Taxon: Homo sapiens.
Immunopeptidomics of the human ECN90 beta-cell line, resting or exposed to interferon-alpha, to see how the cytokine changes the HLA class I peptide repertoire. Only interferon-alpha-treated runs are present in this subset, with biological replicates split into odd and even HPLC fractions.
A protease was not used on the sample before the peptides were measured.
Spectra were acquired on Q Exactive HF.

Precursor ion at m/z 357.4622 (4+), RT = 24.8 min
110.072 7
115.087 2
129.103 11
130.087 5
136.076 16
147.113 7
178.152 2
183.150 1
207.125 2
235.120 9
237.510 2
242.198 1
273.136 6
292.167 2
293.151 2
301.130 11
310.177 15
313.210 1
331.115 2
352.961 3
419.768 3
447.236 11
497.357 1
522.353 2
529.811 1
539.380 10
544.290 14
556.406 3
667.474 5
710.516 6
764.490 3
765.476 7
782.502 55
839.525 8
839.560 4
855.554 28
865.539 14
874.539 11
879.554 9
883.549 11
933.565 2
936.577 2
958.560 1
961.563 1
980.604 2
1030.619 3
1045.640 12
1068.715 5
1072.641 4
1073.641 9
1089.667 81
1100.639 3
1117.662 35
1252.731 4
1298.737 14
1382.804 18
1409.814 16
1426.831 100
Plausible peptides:
1) RLIRKDTPHYK (prob. 99%)
Modifications: none
Calculated mass: 1425.8205 Da
Bonds covered: 7 of 10
Taxon: Homo sapiens
What each peak is: y1 147.113 | y2 310.177 | y3 447.236 | y4 544.290 | b4 539.380 | b5 667.474 | b6 782.502 | b7 883.549 | b8 980.604 | b9 1117.662 | y1-H2O 129.103 | y1-NH3 130.087 | y2-H2O 292.167 | y2-NH3 293.151 | y10-H2O 1252.731 | b4-NH3 522.353 | b6-H2O 764.490 | b6-NH3 765.476 | b7-H2O 865.539 | b9-NH3 1100.639 | a2 242.198 | a7 855.554 | a9 1089.667 | precursor-H2O++++ 352.961 | precursor 1426.831 | imm H 110.072 | imm Y 136.076